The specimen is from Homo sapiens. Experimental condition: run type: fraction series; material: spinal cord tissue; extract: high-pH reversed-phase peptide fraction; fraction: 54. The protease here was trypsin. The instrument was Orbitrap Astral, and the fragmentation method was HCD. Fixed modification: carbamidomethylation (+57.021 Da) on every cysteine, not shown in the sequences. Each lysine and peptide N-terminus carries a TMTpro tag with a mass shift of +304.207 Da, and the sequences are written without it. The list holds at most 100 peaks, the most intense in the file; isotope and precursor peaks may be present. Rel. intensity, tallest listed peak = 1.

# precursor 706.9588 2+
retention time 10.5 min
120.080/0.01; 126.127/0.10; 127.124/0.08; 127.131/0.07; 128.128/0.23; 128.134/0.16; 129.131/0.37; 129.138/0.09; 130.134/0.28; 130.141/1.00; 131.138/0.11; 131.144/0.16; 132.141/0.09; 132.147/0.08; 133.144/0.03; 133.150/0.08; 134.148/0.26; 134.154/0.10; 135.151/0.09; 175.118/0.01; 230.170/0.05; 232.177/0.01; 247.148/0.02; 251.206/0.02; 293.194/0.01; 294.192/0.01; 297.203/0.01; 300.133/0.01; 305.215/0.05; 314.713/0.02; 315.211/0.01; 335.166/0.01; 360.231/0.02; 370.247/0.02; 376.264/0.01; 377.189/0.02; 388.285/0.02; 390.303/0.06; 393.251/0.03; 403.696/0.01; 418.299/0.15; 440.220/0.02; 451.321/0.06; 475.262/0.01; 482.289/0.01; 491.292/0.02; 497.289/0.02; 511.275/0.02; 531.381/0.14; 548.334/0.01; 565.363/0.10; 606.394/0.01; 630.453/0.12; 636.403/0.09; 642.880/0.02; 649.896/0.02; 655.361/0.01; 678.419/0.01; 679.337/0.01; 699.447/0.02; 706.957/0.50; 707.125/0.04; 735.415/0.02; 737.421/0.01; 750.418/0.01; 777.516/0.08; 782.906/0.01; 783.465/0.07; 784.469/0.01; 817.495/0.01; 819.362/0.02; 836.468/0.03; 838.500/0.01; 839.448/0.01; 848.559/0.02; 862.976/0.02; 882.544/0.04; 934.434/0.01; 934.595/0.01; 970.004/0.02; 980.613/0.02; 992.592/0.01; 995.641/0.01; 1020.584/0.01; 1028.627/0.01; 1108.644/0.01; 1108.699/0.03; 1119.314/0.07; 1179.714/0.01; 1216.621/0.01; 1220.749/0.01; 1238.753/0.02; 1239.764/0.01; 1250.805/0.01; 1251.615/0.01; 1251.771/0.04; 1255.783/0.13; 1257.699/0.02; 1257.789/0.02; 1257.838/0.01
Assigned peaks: y1 (451.32); y2 (565.36); y3 (636.40); y4 (783.47); y5 (882.54); b1 (418.30); b2 (531.38); b3 (630.45); b4 (777.52); b5 (848.56); y2-NH3 (548.33); a1 (390.30); parent++ (706.96); int LVF (360.23); imm F (120.08); intact tag (305.22); tag reporter (126.13); tag reporter (127.12); tag reporter (127.13); tag reporter (128.13); tag reporter (128.13); tag reporter (129.13); tag reporter (129.14); tag reporter (130.13); tag reporter (130.14); tag reporter (131.14); tag reporter (131.14); tag reporter (132.14); tag reporter (132.15); tag reporter (133.14); tag reporter (133.15); tag reporter (134.15); tag reporter (134.15); tag reporter (135.15); y4 iso1 (784.47)
Top candidate: LLVFANK 90%; else LIVFANK 5%
Modified residues: only the fixed ones | Molecular formula: C55[13C]14H115N11[15N]4O15 | Calculated mass: 1411.9048 Da | Precursor error: -1.3 ppm | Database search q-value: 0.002 | Termini: one end was not made by the enzyme | Residues whose order the peaks leave open: none